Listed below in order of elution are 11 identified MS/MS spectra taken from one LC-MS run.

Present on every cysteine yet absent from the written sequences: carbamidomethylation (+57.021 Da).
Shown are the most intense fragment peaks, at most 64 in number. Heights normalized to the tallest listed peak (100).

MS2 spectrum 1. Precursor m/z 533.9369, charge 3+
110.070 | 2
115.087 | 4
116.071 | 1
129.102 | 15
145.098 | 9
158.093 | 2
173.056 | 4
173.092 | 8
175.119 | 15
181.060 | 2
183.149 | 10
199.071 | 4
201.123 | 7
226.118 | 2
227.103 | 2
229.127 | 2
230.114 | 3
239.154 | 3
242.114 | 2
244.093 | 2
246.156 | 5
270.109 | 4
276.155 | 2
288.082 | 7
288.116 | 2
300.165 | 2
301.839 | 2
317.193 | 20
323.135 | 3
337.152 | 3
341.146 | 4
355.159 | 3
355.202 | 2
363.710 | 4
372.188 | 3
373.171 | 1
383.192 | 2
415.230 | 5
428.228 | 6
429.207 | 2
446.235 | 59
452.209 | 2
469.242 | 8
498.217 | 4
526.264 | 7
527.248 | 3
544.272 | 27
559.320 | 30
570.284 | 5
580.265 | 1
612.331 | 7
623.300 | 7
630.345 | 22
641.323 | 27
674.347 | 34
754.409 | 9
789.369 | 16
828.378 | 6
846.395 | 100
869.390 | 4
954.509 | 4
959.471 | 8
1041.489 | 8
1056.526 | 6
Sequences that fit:
1. ATKNEPIGDDIEAAR, 99%
Modified residues: none; Measured neutral mass: 1598.789 Da
Peak assignments: 175.119 y1; 246.156 y2; 317.193 y3; 446.235 y4; 559.320 y5; 674.347 y6; 789.369 y7; 846.395 y8; 959.471 y9; 1056.526 y10; 173.092 b2; 415.230 b4; 544.272 b5; 641.323 b6; 754.409 b7; 1041.489 b10; 158.093 y1-NH3; 229.127 y2-NH3; 300.165 y3-NH3; 428.228 y4-H2O; 429.207 y4-NH3; 828.378 y8-H2O; 526.264 b5-H2O; 527.248 b5-NH3; 145.098 a2; 173.056 internal GD; 227.103 internal EP; 244.093 internal NE; 288.082 internal GDD; 323.135 internal NEP-H2O; 341.146 internal NEP; 372.188 internal KNE; 383.192 internal PIGD; 469.242 internal KNEP; 498.217 internal PIGDD

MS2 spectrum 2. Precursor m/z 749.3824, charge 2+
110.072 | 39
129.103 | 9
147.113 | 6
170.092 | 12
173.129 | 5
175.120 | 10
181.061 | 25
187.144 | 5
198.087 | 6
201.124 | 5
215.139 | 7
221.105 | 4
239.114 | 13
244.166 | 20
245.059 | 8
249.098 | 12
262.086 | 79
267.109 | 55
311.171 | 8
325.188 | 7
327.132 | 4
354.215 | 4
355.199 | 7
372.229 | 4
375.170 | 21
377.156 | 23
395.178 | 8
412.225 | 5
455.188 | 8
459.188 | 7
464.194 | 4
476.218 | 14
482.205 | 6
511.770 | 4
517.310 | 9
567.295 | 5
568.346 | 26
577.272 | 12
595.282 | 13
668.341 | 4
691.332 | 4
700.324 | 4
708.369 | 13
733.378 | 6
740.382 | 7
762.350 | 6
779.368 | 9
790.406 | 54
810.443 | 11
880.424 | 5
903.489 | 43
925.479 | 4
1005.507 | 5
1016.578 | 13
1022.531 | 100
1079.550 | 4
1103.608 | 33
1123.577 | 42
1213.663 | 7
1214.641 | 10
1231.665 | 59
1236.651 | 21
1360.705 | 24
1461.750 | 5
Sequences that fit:
1. HEQSLIGSEAATVR, 90%
Modified residues: none; Measured neutral mass: 1496.750 Da
Peak assignments: 175.120 y1; 517.310 y5; 733.378 y7; 790.406 y8; 903.489 y9; 1016.578 y10; 1103.608 y11; 1231.665 y12; 1360.705 y13; 267.109 b2; 482.205 b4; 595.282 b5; 708.369 b6; 1213.663 y12-H2O; 1214.641 y12-NH3; 249.098 b2-H2O; 377.156 b3-H2O; 464.194 b4-H2O; 577.272 b5-H2O; 239.114 a2; 740.382 prec-H2O++; 173.129 internal SL-CO; 201.124 internal SL; 110.072 Imm-H

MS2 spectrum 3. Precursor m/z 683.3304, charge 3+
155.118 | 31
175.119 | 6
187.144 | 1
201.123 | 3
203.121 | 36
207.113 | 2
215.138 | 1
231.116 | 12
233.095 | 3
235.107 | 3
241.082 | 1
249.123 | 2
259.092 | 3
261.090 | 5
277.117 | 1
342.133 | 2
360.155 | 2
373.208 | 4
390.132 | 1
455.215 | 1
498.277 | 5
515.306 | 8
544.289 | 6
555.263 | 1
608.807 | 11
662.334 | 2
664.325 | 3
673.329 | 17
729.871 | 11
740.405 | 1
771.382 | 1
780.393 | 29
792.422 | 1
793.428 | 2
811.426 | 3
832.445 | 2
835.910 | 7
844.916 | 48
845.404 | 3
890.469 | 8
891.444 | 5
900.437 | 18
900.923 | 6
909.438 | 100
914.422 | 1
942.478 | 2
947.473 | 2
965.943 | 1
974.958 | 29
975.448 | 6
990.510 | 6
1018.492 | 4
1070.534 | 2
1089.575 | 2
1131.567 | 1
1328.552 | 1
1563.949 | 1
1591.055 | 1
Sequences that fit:
1. VMEETLEEQMALEPSRR, 99%
Modified residues: none; Measured neutral mass: 2046.969 Da
Peak assignments: 175.119 y1; 515.306 y4; 544.289 y9++; 608.807 y10++; 673.329 y11++; 729.871 y12++; 780.393 y13++; 844.916 y14++; 909.438 y15++; 974.958 y16++; 231.116 b2; 360.155 b3; 498.277 y4-NH3; 740.405 y6-NH3; 942.478 y8-NH3; 1070.534 y9-NH3; 664.325 y11-H2O++; 771.382 y13-H2O++; 835.910 y14-H2O++; 900.437 y15-H2O++; 900.923 y15-NH3++; 965.943 y16-H2O++; 203.121 a2; 187.144 internal TL-CO; 215.138 internal TL; 233.095 internal ME-CO; 241.082 internal EE-H2O; 259.092 internal EE; 261.090 internal ME; 390.132 internal MEE

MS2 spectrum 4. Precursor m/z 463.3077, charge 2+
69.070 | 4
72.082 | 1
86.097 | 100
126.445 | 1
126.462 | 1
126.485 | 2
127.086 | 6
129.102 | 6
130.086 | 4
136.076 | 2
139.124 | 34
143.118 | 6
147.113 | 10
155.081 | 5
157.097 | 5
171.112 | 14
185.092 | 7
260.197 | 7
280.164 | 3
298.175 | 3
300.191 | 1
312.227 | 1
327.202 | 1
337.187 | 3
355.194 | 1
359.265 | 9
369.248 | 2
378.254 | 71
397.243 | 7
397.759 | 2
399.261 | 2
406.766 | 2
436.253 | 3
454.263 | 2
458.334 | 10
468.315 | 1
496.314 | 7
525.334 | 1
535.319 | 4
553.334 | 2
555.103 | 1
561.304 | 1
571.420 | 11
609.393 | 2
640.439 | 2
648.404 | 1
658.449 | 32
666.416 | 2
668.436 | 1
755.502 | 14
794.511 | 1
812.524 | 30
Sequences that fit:
1. IGPSIVVLK, 99%
Modified residues: none; Measured neutral mass: 924.601 Da
Peak assignments: 147.113 y1; 260.197 y2; 359.265 y3; 458.334 y4; 571.420 y5; 658.449 y6; 755.502 y7; 378.254 y7++; 812.524 y8; 406.766 y8++; 171.112 b2; 355.194 b4; 666.416 b7; 129.102 y1-H2O; 130.086 y1-NH3; 640.439 y6-H2O; 369.248 y7-H2O++; 794.511 y8-H2O; 397.759 y8-H2O++; 337.187 b4-H2O; 648.404 b7-H2O; 143.118 a2; 327.202 a4; 127.086 internal GP-CO; 155.081 internal GP; 157.097 internal PS-CO; 185.092 internal PS; 280.164 internal PSI-H2O; 298.175 internal PSI; 300.191 internal SIV; 312.227 internal IVV; 397.243 internal PSIV; 399.261 internal SIVV; 496.314 internal PSIVV; 609.393 internal PSIVVL; 72.082 Imm-V; 86.097 Imm-L/I

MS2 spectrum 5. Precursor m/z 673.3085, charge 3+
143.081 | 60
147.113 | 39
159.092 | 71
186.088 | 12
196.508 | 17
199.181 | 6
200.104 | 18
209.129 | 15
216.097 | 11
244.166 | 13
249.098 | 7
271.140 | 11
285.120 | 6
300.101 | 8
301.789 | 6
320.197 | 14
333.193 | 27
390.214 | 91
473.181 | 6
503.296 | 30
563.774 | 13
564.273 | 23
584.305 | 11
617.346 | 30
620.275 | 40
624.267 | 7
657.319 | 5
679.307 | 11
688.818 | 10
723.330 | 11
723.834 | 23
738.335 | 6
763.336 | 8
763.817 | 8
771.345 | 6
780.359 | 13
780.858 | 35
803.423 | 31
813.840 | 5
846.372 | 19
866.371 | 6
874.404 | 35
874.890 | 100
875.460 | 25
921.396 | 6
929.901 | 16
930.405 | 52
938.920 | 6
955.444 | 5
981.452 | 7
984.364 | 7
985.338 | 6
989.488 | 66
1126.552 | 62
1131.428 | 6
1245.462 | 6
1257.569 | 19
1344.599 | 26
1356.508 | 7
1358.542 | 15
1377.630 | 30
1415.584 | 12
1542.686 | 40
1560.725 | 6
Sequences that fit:
1. AAQGMNTSMHDAWNIGWK, 99%
Modified residues: none; Measured neutral mass: 2016.904 Da
Peak assignments: 147.113 y1; 333.193 y2; 390.214 y3; 503.296 y4; 617.346 y5; 803.423 y6; 989.488 y8; 1126.552 y9; 563.774 y9++; 1257.569 y10; 1344.599 y11; 723.330 y12++; 780.359 y13++; 874.404 y15++; 143.081 b2; 271.140 b3; 1542.686 y13-NH3; 771.345 y13-H2O++; 929.901 y16-NH3++; 186.088 internal QG; 200.104 internal AQ; 216.097 internal NT; 159.092 Imm-W

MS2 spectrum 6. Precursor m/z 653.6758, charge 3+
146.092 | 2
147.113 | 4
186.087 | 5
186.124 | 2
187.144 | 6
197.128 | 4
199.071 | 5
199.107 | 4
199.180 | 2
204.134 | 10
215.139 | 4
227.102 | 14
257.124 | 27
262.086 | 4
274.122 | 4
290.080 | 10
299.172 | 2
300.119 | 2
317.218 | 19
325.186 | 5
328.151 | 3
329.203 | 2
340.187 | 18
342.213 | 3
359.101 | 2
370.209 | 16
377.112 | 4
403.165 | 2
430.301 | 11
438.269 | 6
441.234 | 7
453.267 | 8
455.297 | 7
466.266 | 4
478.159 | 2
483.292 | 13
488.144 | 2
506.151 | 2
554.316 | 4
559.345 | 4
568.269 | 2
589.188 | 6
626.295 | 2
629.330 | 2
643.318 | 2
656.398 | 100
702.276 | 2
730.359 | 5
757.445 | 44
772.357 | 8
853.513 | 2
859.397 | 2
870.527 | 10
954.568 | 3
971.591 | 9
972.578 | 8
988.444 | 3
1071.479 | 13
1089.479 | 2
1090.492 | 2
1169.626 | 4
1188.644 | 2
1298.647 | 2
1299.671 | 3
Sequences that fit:
1. AGQLLCESETLTPEILGK, 99%
Modified residues: only the fixed ones; Measured neutral mass: 1958.006 Da
Peak assignments: 147.113 y1; 204.134 y2; 317.218 y3; 430.301 y4; 559.345 y5; 656.398 y6; 757.445 y7; 870.527 y8; 257.124 b3; 370.209 b4; 483.292 b5; 643.318 b6; 772.357 b7; 859.397 b8; 988.444 b9; 1089.479 b10; 186.124 y2-H2O; 1299.671 y12-NH3; 730.359 y13-NH3++; 466.266 b5-NH3; 626.295 b6-NH3; 1071.479 b10-H2O; 342.213 a4; 455.297 a5; 186.087 internal GQ; 187.144 internal TL-CO; 197.128 internal TL-H2O; 199.107 internal TP; 215.139 internal TL; 227.102 internal PE; 262.086 internal CE-CO; 274.122 internal LC; 290.080 internal CE; 299.172 internal GQL; 328.151 internal TPE; 340.187 internal PEI; 359.101 internal CES-H2O; 377.112 internal CES; 403.165 internal LCE; 441.234 internal LTPE; 453.267 internal PEIL; 506.151 internal CESE

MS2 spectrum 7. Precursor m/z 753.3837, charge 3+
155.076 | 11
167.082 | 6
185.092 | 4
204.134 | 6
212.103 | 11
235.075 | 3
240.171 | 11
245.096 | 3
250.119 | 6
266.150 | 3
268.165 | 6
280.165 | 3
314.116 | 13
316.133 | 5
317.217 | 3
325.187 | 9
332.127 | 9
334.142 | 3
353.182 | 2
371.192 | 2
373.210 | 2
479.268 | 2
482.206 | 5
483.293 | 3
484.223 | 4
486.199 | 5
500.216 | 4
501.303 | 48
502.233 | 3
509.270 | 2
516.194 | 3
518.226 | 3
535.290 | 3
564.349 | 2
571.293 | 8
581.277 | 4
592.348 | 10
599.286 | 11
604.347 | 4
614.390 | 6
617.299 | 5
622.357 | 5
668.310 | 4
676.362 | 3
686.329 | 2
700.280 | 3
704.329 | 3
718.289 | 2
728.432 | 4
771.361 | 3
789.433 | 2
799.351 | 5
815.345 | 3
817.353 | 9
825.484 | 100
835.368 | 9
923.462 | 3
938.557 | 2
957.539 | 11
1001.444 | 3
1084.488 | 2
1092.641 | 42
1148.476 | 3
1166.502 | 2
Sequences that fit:
1. VSM(ox)PSVSMPSM(ox)PGIPNIPSIGK, 90%
Modified residues: oxidation on M3 and oxidation on M11; Measured neutral mass: 2257.129 Da
Peak assignments: 204.134 y2; 317.217 y3; 501.303 y5; 614.390 y6; 728.432 y7; 825.484 y8; 938.557 y9; 1092.641 y11; 334.142 b3; 518.226 b5; 617.299 b6; 704.329 b7; 835.368 b8; 1166.502 b11; 483.293 y5-H2O; 316.133 b3-H2O; 500.216 b5-H2O; 599.286 b6-H2O; 817.353 b8-H2O; 1001.444 b10-H2O; 1148.476 b11-H2O; 167.082 internal PS-H2O; 185.092 internal PS; 212.103 internal PN; 235.075 internal SM(ox); 245.096 internal M(ox)P; 268.165 internal PGI; 314.116 internal SM(ox)P-H2O; 325.187 internal IPN; 332.127 internal SM(ox)P; 371.192 internal PSVS; 486.199 internal PSM(ox)PG; 502.233 internal PSVSM; 509.270 internal PNIPS; 592.348 internal PGIPNI; 622.357 internal PNIPSI

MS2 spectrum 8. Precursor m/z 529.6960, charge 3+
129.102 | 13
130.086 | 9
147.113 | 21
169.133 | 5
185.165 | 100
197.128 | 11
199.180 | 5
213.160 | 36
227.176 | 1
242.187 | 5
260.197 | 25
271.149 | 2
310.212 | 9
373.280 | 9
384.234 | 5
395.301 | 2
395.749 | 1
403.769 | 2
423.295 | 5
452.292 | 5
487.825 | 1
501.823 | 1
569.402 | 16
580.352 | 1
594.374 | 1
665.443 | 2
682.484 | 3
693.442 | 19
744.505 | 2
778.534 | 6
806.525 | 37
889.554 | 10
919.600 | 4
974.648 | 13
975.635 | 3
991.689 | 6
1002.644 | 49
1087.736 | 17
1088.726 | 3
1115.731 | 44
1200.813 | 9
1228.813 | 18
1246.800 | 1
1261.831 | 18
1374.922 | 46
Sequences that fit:
1. VIIGGRPLVIPVILK, 99%
Modified residues: none; Measured neutral mass: 1586.066 Da
Peak assignments: 147.113 y1; 260.197 y2; 373.280 y3; 569.402 y5; 682.484 y6; 991.689 y9; 1261.831 y12; 1374.922 y13; 744.505 y14++; 213.160 b2; 693.442 b7; 806.525 b8; 403.769 b8++; 1115.731 b11; 129.102 y1-H2O; 130.086 y1-NH3; 242.187 y2-H2O; 185.165 a2; 665.443 a7; 778.534 a8; 1087.736 a11; 169.133 internal PV-CO; 197.128 internal PV; 199.180 internal II-CO; 227.176 internal II; 271.149 internal GGR; 310.212 internal PLV; 384.234 internal IGGR; 423.295 internal PLVI

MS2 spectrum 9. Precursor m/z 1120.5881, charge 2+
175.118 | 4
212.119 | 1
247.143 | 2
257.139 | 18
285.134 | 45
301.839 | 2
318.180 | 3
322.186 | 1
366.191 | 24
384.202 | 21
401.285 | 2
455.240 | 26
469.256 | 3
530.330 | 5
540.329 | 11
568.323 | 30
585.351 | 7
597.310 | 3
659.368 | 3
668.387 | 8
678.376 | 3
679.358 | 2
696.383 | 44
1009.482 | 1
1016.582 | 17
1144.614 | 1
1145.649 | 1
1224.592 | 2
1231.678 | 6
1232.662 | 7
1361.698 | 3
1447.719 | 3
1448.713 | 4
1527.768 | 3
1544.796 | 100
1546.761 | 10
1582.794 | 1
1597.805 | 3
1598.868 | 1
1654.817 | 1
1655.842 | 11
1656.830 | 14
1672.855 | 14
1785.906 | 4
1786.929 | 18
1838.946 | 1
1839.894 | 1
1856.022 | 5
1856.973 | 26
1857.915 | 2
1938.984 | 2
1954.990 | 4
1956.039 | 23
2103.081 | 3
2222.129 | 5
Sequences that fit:
1. HFVALQPSESQPFIEEIIR, 99%
Modified residues: none; Measured neutral mass: 2239.162 Da
Peak assignments: 175.118 y1; 401.285 y3; 530.330 y4; 659.368 y5; 1016.582 y8; 1231.678 y10; 1447.719 y12; 1544.796 y13; 1672.855 y14; 1785.906 y15; 1856.973 y16; 1956.039 y17; 2103.081 y18; 285.134 b2; 384.202 b3; 455.240 b4; 568.323 b5; 696.383 b6; 1224.592 b11; 1839.894 b16; 1527.768 y13-NH3; 1654.817 y14-H2O; 1655.842 y14-NH3; 1838.946 y16-H2O; 1938.984 y17-NH3; 366.191 b3-H2O; 678.376 b6-H2O; 679.358 b6-NH3; 257.139 a2; 540.329 a5; 668.387 a6; 247.143 internal FV; 318.180 internal FVA; 1448.713 y12 isotope

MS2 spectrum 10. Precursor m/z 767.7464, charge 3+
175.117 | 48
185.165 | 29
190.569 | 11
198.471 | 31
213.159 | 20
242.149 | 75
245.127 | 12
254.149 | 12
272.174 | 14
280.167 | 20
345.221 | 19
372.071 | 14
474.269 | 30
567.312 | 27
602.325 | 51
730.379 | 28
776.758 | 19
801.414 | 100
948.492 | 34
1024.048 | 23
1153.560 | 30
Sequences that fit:
1. AGLLPVGVVDVEGFFAQQEAVR, 90%
Modified residues: none; Measured neutral mass: 2300.217 Da
Peak assignments: 175.117 y1; 345.221 y3; 474.269 y4; 602.325 y5; 730.379 y6; 801.414 y7; 948.492 y8; 242.149 b3; 254.149 internal PVG; 567.312 internal PVGVVD

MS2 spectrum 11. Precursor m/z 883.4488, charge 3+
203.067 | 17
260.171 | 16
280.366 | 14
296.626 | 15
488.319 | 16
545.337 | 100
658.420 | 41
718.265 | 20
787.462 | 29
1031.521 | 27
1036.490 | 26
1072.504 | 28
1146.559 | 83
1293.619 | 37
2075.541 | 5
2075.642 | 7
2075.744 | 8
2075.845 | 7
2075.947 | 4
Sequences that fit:
1. DDEDSGVIKLVALFDDEEIGSLLR, 90%
Modified residues: none; Measured neutral mass: 2647.325 Da
Peak assignments: 488.319 y4; 545.337 y5; 658.420 y6; 787.462 y7; 1031.521 y9; 1146.559 y10; 1293.619 y11; 1072.504 b10; 203.067 a2

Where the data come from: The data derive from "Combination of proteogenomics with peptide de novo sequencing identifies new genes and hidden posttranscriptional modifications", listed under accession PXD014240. The sample was taken from Sordaria macrospora. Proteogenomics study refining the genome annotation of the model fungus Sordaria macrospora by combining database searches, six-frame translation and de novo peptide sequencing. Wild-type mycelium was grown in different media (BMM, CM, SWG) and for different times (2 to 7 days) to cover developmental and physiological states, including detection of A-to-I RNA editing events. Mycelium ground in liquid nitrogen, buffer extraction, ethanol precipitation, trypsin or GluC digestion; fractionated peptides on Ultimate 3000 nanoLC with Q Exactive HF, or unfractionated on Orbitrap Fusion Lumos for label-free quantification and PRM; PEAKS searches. Conditions of this sample: strain: R19027 (wild type); genotype: wild type; genome: PRJNA391581; material: mycelium; time: 7 days; medium: BMM liquid medium; method: trypsin digestion, pH 8. The protein sample was treated with trypsin for digestion.